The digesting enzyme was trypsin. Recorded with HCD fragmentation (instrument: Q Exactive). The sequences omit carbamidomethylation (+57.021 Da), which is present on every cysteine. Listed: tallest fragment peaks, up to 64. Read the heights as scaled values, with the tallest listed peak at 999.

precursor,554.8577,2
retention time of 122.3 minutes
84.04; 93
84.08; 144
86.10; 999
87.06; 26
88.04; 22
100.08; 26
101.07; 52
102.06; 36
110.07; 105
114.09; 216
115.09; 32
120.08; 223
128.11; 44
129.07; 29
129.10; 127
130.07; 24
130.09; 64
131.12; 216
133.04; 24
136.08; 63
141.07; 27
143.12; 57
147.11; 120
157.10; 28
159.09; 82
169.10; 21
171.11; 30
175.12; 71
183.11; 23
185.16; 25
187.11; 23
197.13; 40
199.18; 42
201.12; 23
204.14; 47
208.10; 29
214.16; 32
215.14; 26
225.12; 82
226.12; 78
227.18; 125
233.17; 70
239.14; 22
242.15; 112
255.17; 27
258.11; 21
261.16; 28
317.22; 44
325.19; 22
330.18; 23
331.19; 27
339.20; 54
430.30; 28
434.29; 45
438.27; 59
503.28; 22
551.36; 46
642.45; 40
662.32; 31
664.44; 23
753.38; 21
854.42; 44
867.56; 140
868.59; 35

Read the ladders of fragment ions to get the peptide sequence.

Precursor m/z 554.8577 at 2+ works out to 1107.701 Da neutral mass.

y series, read from the C-terminus, starting from water plus a proton (19.018):
y1 147.11: +128.09 = K
y2 204.14: +57.03 = G
y3 317.22: +113.08 = L/I
y4 430.30: +113.08 = L/I
y6 642.45: +212.15 = a gap consistent with L/I + V
y8 867.56: +225.11 = a gap consistent with P + Q
Remainder from the last y ion to MH+: 241.15 = a gap consistent with L/I + Q

b-ion ladder, read starting at the N-terminus, from a single proton (1.007):
b2 242.15: +241.14 = a gap consistent with L/I + Q
b3 339.20: +97.05 = P

b 339.20 plus y 642.45 differs from the neutral mass plus two protons by 128.07 = Q

The steps fix [241.14 Da]PQ[212.15 Da]LLGK, where a mass stands for residues that they leave open. L = Leu or Ile.

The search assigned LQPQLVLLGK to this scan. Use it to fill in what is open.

241.14 Da is LQ, whose residues add up to 241.143.
212.15 Da is LV, whose residues add up to 212.152.
Its calculated mass is 1107.702 Da, and the precursor gives 1107.701.

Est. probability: 99%
Peaks accounted for: immonium Q-NH3 = 84.04; immonium K-NH3 = 84.08; immonium L/I = 86.10; immonium Q = 101.07; y1-H2O = 129.10; y1-NH3 = 130.09; y1 = 147.11; y2-NH3 = 187.11; y2 = 204.14; a2 = 214.16; b2-NH3 = 225.12; b2 = 242.15; y3 = 317.22; b3 = 339.20; y4 = 430.30; y8++ = 434.29; int. PQLV = 438.27; int. PQLVL = 551.36; y6 = 642.45; int. PQLVLL = 664.44; y8 = 867.56